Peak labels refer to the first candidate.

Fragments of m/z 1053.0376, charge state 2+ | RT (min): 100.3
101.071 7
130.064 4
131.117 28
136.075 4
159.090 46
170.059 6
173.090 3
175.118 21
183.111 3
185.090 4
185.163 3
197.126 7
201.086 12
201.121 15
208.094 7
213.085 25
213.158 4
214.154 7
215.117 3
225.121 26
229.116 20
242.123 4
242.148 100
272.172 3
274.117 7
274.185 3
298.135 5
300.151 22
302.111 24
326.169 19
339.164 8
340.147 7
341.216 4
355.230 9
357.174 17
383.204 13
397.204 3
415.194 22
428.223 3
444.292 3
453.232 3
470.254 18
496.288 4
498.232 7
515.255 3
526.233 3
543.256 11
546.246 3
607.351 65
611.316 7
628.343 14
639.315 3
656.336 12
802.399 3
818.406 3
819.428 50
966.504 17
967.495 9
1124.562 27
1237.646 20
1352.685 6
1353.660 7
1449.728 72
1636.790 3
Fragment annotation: 101.071 [imm Q]; 136.075 [imm Y]; 159.090 [imm W]; 175.118 [y1]; 185.090 [internal PD-CO]; 185.163 [internal LV-CO]; 201.121 [internal LD-CO]; 213.085 [internal PD]; 213.158 [internal LV]; 214.154 [a2]; 225.121 [b2-NH3]; 229.116 [internal LD]; 242.148 [b2]; 274.117 [internal DW-CO]; 274.185 [y2]; 300.151 [internal DLA]; 302.111 [internal DW]; 326.169 [internal PDL]; 355.230 [b3]; 357.174 [internal QLD]; 397.204 [internal PDLA]; 415.194 [internal LDW]; 444.292 [y4]; 453.232 [b4-NH3]; 470.254 [b4]; 543.256 [internal QLDW]; 607.351 [y5]; 628.343 [a5]; 639.315 [b5-NH3]; 656.336 [b5]; 802.399 [y7-NH3]; 818.406 [y14^2+]; 819.428 [y7]; 966.504 [y8]; 1124.562 [y10]; 1237.646 [y11]; 1352.685 [y12]; 1449.728 [y13]
Best hit: LQLDWPDLASFPDYGLVR (confidence 0.99)
Intensity explained: 82% | Bond coverage: 13 of 17 | Protein's organism: Streptomyces coelicolor | Order taken from the database: L1-Q2, A9-S10, P12-D13, G15-L16

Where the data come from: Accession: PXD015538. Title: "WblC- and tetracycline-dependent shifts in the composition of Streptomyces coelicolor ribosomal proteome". The biological material was derived from Streptomyces coelicolor A3(2). Sample details: strain: A3(2); material: 70S ribosome fraction; genotype: wblC deletion mutant; treatment: tetracycline; dose: 0.25 µg/ml; time: 2 h. Digestion enzyme: trypsin. Setup: Q Exactive, HCD.